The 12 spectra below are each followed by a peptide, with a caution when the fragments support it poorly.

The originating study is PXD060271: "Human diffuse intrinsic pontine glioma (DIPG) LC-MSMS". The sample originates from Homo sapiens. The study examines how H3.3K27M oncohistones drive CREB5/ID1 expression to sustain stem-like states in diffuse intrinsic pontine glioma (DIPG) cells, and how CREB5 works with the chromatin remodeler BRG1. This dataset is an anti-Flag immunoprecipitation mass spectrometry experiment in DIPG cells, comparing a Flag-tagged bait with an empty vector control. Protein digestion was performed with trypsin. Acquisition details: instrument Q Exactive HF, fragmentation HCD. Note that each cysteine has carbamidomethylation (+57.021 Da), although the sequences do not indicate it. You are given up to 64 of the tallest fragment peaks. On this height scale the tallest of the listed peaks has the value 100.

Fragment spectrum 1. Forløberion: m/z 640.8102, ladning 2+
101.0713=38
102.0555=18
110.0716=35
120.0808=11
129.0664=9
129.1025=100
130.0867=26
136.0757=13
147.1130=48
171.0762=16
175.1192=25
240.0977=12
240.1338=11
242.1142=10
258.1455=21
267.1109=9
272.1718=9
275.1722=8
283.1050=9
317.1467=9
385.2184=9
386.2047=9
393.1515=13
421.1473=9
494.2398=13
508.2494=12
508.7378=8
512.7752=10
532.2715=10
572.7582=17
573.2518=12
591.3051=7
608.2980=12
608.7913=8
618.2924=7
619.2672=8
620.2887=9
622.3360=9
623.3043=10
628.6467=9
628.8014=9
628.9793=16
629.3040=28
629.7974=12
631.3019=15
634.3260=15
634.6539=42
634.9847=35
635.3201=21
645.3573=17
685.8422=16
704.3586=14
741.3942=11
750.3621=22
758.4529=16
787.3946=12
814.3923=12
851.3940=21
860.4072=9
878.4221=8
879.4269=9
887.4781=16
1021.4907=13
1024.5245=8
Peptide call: STAGIM[Oxidation]NAEAATK (90%)
Elemental formula: C51H89N15O21S | Calculated monoisotopic mass: 1279.6078 Da | Measured neutral mass: 1279.606 Da
Labelled peaks:
102.0555,imm(E)
129.1025,y1-18
130.0867,y1-17
147.1130,y1
171.0762,b2-18
242.1142,b3-18
317.1467,b4
704.3586,y7
787.3946,y8-64
851.3940,y8
1021.4907,y10

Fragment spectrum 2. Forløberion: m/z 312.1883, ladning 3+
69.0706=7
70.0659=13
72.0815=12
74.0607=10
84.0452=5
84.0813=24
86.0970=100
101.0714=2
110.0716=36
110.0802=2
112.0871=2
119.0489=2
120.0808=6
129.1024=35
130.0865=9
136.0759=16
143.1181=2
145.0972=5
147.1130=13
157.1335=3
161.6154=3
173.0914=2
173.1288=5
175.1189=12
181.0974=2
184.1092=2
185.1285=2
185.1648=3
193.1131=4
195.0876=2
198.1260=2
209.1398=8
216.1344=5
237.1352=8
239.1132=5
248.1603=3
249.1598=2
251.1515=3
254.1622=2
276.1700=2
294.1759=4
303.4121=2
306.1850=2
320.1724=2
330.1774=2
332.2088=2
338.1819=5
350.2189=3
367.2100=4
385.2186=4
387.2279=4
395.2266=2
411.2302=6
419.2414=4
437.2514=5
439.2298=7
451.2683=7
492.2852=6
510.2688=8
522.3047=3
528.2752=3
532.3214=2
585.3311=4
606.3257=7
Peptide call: HVISIHTK (99%)
Elemental formula: C42H71N13O11 | Calculated monoisotopic mass: 933.5396 Da | Measured neutral mass: 933.543 Da
Labelled peaks:
72.0815,imm(V)
74.0607,y1^2+
84.0813,imm(K-17)
86.0970,imm(L/I)
110.0716,imm(H)
129.1024,y1-18
130.0865,y1-17
147.1130,y1
184.1092,y3-18^2+
193.1131,y3^2+
209.1398,a2
237.1352,b2
239.1132,int HT
248.1603,y2
251.1515,int IH
306.1850,precursor-18^3+
320.1724,int SIH-18
332.2088,b3-18
338.1819,int SIH
350.2189,b3
367.2100,y3-18
385.2186,y3
419.2414,b4-18
437.2514,b4
439.2298,int SIHT
451.2683,int ISIH
532.3214,b5-18
585.3311,y5

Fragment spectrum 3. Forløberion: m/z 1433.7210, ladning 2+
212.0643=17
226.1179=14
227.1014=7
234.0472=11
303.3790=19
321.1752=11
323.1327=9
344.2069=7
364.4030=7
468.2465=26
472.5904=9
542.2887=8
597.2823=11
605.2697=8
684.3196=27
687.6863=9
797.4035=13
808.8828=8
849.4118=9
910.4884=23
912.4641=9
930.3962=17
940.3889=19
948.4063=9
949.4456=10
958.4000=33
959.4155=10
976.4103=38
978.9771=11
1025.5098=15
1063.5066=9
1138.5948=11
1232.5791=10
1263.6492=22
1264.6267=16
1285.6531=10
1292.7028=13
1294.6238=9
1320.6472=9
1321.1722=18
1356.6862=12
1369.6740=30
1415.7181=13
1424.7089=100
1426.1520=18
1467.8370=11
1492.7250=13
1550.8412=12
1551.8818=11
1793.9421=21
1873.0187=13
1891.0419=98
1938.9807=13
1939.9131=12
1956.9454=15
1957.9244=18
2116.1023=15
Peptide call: EPNPQGESHPPLNLAFLDILSEFSSK (99%)
Elemental formula: C129H196N32O42 | Calculated monoisotopic mass: 2865.4185 Da | Measured neutral mass: 2865.427 Da
Labelled peaks:
226.1179,int PQ
227.1014,b2
321.1752,y3
323.1327,b3-18
468.2465,y4
597.2823,y5
605.2697,b6-18
684.3196,y6
797.4035,y7
910.4884,y8
912.4641,b17-18^2+
958.4000,b9-18
976.4103,b9
978.9771,b18^2+
1025.5098,y9
1138.5948,y10
1263.6492,y23^2+
1264.6267,b23-18^2+
1285.6531,y11
1320.6472,y24^2+
1356.6862,y12
1424.7089,precursor-18^2+
1492.7250,b14-18
1793.9421,y16
1873.0187,y17-18
1891.0419,y17
1939.9131,b18-17
1956.9454,b18

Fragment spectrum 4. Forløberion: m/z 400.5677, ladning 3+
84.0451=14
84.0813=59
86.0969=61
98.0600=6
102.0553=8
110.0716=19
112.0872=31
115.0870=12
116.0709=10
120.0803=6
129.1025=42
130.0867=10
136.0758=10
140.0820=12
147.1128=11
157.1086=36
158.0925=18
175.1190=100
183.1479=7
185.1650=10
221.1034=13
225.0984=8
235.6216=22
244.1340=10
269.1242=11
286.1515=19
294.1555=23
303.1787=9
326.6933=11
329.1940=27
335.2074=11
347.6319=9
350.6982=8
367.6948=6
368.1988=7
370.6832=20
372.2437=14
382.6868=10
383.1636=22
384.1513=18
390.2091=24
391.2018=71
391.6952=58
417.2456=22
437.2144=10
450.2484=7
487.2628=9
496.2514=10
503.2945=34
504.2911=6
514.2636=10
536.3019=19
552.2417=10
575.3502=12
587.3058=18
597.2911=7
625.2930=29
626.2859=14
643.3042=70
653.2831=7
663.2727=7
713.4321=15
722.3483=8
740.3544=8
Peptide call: KSRDPLLSQR (99%)
Elemental formula: C50H90N18O16 | Calculated monoisotopic mass: 1198.6782 Da | Measured neutral mass: 1198.681 Da
Labelled peaks:
84.0451,imm(Q-17)
84.0813,imm(K-17)
86.0969,imm(L/I)
112.0872,imm(R-17)
157.1086,y1-18
158.0925,y1-17
175.1190,y1
235.6216,b4-17^2+
244.1340,b4^2+
286.1515,y2-17
303.1787,y2
390.2091,y3
487.2628,b4
503.2945,y4
504.2911,b9-18^2+
536.3019,y9^2+
713.4321,y6

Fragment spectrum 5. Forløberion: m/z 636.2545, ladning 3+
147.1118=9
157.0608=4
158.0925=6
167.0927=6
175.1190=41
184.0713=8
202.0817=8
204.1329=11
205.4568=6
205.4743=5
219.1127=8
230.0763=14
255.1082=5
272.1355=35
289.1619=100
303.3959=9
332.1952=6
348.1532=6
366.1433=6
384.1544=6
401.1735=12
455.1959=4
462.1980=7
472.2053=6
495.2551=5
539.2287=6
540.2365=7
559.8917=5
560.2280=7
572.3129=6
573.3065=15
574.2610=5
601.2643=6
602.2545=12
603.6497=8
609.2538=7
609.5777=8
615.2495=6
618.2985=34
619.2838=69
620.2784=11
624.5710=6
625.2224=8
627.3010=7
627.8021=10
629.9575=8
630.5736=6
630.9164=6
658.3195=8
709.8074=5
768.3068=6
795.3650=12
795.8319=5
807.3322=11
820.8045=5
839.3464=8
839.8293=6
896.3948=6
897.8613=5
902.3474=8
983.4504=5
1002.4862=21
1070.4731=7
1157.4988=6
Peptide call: NDSGDHSDHM[Oxidation]HYYQGK (99%)
Elemental formula: C78H107N25O30S | Calculated monoisotopic mass: 1905.7336 Da | Measured neutral mass: 1905.742 Da
Labelled peaks:
147.1118,y1
202.0817,a2
204.1329,y2
230.0763,b2
332.1952,y3
495.2551,y4
540.2365,y8^2+
559.8917,y14^3+
560.2280,y14^3+ isotope
625.2224,b11^2+
630.5736,precursor-17^3+
658.3195,y5
709.8074,y11^2+
795.3650,y6
795.8319,y13^2+
839.3464,y14^2+

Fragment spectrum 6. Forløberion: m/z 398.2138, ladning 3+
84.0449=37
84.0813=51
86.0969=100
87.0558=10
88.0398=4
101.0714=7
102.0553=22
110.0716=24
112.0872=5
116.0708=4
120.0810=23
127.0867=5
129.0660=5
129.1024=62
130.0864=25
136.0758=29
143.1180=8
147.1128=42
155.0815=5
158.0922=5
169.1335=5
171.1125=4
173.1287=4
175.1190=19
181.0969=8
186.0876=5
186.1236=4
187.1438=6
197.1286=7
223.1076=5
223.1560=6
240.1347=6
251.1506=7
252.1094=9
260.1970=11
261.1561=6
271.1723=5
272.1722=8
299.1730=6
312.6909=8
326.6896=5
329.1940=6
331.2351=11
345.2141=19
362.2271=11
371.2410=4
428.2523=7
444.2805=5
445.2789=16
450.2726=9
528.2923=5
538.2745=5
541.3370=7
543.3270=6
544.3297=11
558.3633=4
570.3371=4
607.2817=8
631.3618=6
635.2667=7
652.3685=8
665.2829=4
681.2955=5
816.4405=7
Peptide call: M[Oxidation]TKEELNALK (99%)
Elemental formula: C50H89N13O18S | Calculated monoisotopic mass: 1191.6169 Da | Measured neutral mass: 1191.620 Da
Labelled peaks:
84.0449,imm(E-18)
84.0813,imm(K-17)
86.0969,imm(L/I)
87.0558,imm(N)
102.0553,imm(E)
129.1024,y1-18
130.0864,y1-17
147.1128,y1
260.1970,y2
271.1723,y5-17^2+
299.1730,int LNA
331.2351,y3
428.2523,y4-17
445.2789,y4
541.3370,y5-17
558.3633,y5
635.2667,b5
816.4405,y7

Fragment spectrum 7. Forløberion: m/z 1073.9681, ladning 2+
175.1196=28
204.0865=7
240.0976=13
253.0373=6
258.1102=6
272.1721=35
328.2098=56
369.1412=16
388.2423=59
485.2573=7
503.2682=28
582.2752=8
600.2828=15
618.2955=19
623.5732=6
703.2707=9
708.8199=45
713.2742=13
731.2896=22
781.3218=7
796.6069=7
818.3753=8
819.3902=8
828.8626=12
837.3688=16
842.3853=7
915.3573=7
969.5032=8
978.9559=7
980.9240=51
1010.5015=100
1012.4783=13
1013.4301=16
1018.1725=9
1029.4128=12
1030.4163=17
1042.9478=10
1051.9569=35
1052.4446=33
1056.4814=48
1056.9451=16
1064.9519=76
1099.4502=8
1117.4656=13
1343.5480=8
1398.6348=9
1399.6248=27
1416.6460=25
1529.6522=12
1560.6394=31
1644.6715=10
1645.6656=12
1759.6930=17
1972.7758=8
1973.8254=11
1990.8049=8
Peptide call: GEGTEQEPSTTPEADDDGRR (99%)
Elemental formula: C83H131N27O40 | Calculated monoisotopic mass: 2145.9047 Da | Measured neutral mass: 2145.922 Da
Labelled peaks:
175.1196,y1
240.0976,int EQ-18
258.1102,int EQ
388.2423,y3
485.2573,y4-18
503.2682,y4
600.2828,y5-18
618.2955,y5
708.8199,y13^2+
713.2742,b7-18
731.2896,b7
828.8626,y15-17^2+
837.3688,y15^2+
915.3573,b9
980.9240,y18^2+
1013.4301,y9-17
1064.9519,precursor-18^2+
1099.4502,b11-18
1117.4656,b11
1343.5480,b13
1398.6348,y13-18
1399.6248,y13-17
1416.6460,y13
1529.6522,b15
1644.6715,b16
1645.6656,b16 isotope
1759.6930,b17
1972.7758,b19

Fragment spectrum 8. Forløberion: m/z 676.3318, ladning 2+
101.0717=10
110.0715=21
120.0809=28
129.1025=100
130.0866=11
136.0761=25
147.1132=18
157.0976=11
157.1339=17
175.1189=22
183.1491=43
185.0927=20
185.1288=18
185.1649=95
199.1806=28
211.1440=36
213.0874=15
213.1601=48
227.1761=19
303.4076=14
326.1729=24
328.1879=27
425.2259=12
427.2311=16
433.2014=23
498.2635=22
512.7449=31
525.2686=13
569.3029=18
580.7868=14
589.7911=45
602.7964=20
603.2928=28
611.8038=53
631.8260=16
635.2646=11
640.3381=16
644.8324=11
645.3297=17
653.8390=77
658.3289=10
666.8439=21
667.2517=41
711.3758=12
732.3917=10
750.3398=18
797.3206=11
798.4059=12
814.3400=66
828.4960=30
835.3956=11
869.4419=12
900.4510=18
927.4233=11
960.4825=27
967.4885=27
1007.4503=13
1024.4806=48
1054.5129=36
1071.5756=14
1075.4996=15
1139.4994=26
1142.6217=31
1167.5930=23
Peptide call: LVDPLFSM[Oxidation]KDGN (90%)
Elemental formula: C59H94N14O20S | Calculated monoisotopic mass: 1350.6490 Da | Measured neutral mass: 1350.649 Da
Labelled peaks:
120.0809,imm(F)
185.1649,a2
213.1601,b2
326.1729,int DPL
328.1879,b3
433.2014,y4
512.7449,y9^2+
750.3398,y7-64
797.3206,y7-17
814.3400,y7
927.4233,y8
960.4825,y9-64
1007.4503,y9-17
1024.4806,y9
1075.4996,y10-64
1139.4994,y10

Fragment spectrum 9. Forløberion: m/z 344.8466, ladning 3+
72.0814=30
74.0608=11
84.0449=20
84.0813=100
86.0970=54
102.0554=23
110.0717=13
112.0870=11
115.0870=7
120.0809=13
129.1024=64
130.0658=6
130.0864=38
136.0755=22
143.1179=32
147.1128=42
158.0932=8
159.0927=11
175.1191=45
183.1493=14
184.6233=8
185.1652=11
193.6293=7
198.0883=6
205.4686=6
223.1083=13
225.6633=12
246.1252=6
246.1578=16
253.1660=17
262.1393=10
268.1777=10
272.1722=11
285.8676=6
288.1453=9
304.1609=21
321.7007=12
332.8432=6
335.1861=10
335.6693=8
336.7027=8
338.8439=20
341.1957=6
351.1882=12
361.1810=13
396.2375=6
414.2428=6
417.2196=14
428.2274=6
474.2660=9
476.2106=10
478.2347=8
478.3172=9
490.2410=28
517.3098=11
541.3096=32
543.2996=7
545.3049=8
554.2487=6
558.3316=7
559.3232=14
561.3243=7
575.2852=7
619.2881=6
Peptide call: RKEEWER (95%)
Elemental formula: C44H69N15O14 | Calculated monoisotopic mass: 1031.5148 Da | Measured neutral mass: 1031.518 Da
Labelled peaks:
84.0449,imm(E-18)
84.0813,imm(K-17)
102.0554,imm(E)
112.0870,imm(R-17)
158.0932,y1-17
159.0927,imm(W)
175.1191,y1
268.1777,b2-17
304.1609,y2
338.8439,precursor-18^3+
396.2375,b3-18
414.2428,b3
490.2410,y3
619.2881,y4

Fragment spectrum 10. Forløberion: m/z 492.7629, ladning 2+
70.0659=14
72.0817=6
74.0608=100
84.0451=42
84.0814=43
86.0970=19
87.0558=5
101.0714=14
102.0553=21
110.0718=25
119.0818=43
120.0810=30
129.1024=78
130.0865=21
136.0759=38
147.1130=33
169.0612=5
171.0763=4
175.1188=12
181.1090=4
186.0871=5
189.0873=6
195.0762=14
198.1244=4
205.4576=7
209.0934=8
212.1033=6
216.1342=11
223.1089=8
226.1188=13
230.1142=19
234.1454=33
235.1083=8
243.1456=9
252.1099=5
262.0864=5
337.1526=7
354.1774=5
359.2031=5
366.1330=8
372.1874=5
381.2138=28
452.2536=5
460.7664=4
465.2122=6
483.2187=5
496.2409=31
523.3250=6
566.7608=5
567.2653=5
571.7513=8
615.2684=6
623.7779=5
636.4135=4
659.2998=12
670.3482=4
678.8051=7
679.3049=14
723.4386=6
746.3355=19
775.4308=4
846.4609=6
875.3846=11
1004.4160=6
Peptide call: M[Oxidation]NSLTFKK (90%)
Elemental formula: C43H73N11O13S | Calculated monoisotopic mass: 983.5110 Da | Measured neutral mass: 983.511 Da
Labelled peaks:
74.0608,imm(T)
84.0814,imm(K-17)
86.0970,imm(L/I)
87.0558,imm(N)
120.0810,imm(F)
129.1024,y1-18
130.0865,y1-17
147.1130,y1
262.0864,b2
460.7664,precursor-64^2+
523.3250,y4
636.4135,y5
723.4386,y6

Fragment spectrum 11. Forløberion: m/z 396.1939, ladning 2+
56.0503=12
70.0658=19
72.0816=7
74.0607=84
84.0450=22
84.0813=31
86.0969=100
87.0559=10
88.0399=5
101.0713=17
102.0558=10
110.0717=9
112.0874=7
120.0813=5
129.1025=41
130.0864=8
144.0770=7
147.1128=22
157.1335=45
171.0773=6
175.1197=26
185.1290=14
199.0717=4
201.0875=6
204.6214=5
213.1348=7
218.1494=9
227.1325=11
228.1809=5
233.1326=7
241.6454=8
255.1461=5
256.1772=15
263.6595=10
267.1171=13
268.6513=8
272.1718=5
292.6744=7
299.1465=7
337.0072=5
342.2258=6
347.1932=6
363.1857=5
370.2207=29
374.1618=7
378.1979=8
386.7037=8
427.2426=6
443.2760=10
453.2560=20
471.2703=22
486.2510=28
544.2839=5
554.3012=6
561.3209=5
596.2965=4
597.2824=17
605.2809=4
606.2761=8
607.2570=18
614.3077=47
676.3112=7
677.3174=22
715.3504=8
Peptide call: ALEDSEK (50%)
Measured neutral mass: 790.373 Da
Labelled peaks:
84.0450,imm(E-18)
84.0813,imm(K-17)
86.0969,imm(L/I)
88.0399,imm(D)
102.0558,imm(E)
129.1025,y1-18
130.0864,y1-17
147.1128,y1
157.1335,a2
185.1290,b2
363.1857,y3
607.2570,y5

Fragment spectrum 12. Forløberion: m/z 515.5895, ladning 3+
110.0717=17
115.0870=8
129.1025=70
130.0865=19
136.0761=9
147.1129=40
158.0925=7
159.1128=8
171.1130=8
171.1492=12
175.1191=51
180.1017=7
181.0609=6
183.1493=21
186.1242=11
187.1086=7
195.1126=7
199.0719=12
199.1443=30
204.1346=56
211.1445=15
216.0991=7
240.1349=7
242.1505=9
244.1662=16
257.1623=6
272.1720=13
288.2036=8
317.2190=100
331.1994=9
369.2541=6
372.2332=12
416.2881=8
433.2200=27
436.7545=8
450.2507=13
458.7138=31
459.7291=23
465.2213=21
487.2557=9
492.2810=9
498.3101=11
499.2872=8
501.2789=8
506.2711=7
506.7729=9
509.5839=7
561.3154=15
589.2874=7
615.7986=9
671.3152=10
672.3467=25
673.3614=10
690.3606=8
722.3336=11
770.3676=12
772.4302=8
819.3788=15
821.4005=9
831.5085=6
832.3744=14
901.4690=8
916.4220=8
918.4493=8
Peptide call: VSQNSGTGHANPTFK (90%)
Elemental formula: C65H101N21O23 | Calculated monoisotopic mass: 1543.7379 Da | Measured neutral mass: 1543.747 Da
Labelled peaks:
110.0717,imm(H)
129.1025,y1-18
130.0865,y1-17
147.1129,y1
159.1128,a2
187.1086,b2
492.2810,y4
509.5839,precursor-18^3+
589.2874,y5-17
615.7986,y12^2+
671.3152,y13-17^2+